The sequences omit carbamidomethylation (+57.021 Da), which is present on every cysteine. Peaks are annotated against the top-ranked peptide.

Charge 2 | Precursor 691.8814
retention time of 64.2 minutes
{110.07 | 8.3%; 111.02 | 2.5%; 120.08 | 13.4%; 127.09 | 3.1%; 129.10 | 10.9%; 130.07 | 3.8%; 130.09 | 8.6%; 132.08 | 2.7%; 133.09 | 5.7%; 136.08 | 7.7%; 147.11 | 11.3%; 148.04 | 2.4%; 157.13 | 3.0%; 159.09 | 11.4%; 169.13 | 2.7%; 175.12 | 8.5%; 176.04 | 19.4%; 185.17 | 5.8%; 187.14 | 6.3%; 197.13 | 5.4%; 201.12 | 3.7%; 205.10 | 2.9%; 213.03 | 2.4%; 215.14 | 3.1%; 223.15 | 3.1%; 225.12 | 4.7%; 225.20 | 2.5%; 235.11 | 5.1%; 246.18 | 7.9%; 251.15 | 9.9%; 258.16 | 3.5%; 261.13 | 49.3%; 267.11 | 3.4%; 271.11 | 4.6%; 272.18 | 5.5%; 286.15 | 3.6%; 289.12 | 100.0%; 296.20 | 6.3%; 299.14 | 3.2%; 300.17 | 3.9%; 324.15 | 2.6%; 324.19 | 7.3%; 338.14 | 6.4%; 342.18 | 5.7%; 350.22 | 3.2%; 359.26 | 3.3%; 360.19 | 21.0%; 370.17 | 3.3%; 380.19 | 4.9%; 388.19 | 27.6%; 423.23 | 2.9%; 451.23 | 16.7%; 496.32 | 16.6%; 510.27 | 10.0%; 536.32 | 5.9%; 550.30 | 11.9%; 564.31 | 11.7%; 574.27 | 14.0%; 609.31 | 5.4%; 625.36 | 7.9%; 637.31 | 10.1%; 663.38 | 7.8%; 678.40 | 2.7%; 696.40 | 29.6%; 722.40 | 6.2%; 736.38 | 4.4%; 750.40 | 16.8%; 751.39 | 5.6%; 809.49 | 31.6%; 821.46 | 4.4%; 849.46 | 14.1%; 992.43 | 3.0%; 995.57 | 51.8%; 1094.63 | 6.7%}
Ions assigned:
147.11 → y(1)
246.18 → y(2)
359.26 → y(3)
496.32 → y(4)
625.36 → y(5)
696.40 → y(6)
809.49 → y(7)
995.57 → y(8)
1094.63 → y(9)
176.04 → b(1)
289.12 → b(2)
388.19 → b(3)
574.27 → b(4)
129.10 → y(1)-H2O
130.09 → y(1)-NH3
678.40 → y(6)-H2O
225.12 → b(2)-CH4SO
271.11 → b(2)-H2O
324.19 → b(3)-CH4SO
510.27 → b(4)-CH4SO
148.04 → a(1)
261.13 → a(2)
360.19 → a(3)
223.15 → internal HL-CO
251.15 → internal HL
258.16 → internal VW-CO
267.11 → internal EH
272.18 → internal WL-CO
286.15 → internal VW
300.17 → internal WL
338.14 → internal AEH
350.22 → internal HLV
380.19 → internal EHL
451.23 → internal LAEH
110.07 → immonium H
159.09 → immonium W
Peptide candidates:
1. [Formyl]-M[Oxidation]LVWLAEHLVK | 90%
Calculated monoisotopic mass: 1381.7428 Da | Precursor error: +3.9 ppm

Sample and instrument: Proteins were subjected to digestion with trypsin. How were the spectra acquired? On Q Exactive, using HCD.